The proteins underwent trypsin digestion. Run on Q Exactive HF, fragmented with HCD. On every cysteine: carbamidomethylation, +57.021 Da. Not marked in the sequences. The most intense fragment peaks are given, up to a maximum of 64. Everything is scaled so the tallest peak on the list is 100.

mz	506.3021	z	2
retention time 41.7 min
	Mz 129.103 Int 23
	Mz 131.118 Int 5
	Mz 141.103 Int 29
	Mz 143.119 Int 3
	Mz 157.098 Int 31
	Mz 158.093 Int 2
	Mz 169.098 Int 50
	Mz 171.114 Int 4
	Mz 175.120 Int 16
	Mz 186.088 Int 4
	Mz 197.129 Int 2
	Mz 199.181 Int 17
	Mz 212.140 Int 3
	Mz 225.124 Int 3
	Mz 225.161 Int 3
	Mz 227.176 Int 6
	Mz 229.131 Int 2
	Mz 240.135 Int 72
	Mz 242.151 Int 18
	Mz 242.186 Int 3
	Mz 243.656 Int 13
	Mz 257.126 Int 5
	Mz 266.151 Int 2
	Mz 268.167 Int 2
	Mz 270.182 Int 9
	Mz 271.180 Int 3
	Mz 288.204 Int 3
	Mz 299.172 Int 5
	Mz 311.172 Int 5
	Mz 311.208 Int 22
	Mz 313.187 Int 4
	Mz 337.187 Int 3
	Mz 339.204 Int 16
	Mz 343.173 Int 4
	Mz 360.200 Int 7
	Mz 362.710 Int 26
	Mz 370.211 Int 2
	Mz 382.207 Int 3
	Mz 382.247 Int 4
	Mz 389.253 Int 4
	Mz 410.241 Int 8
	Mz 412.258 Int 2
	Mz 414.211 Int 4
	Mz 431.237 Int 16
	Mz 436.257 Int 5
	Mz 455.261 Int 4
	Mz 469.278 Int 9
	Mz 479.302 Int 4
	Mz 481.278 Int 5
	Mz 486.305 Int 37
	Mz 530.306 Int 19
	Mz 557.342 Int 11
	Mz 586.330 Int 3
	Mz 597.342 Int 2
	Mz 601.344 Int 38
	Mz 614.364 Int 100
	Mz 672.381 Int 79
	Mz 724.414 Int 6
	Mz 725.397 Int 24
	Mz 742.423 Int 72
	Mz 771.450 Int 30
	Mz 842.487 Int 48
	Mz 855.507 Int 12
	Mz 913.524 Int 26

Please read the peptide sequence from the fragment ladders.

The precursor at m/z 506.3021 with charge 2+ has a neutral mass of 1010.590 Da.

Reading the y ions from the C-terminus, with water plus a proton (19.018) as the start:
y1 175.120: +156.102 = R
y2 288.204: +113.084 = L/I
y3 389.253: +101.049 = T
y4 486.305: +97.052 = P
y5 557.342: +71.037 = A
y6 614.364: +57.022 = G
y7 742.423: +128.059 = Q
y8 855.507: +113.084 = L/I
End of the y ladder to MH+: 156.09 = possibly R, or G + V (order not shown)

b ions read from the N-terminal end; the starting point is a proton (1.007):
b? 157.098: +156.091 = possibly R, or G + V (order not shown)
b? 270.182: +113.084 = L/I
b? 455.261: +185.079 = possibly A + N, or G + Q (order not shown)

Reading, N- to C-terminus: <156.091>LQGAPTLR (unresolved stretches are given as masses). L = Leu or Ile.

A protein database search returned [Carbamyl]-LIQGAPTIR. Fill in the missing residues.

The gap of 156.091 is [Carbamyl]-L, calculated 156.090.
The whole peptide comes to 1010.587 Da, against 1010.590 measured.

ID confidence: 90%
Annotation:
614.364: y6+
742.423: y7+
169.098: internal AP
486.305: y4+
157.098: b1+
141.103: internal AP-CO
362.710: y7-H2O++
725.397: y7-NH3+
129.103: a1+
242.151: internal IQ
175.120: y1+
243.656: y4++
855.507: y8+
557.342: y5+
270.182: b2+
469.278: y4-NH3+
724.414: y7-H2O+
257.126: internal QGA
299.172: y6-NH3++
389.253: y3+
186.088: internal QG
455.261: b4+
242.186: a2+
288.204: y2+
271.180: y2-NH3+
158.093: y1-NH3+
597.342: y6-NH3+
370.211: internal IQGA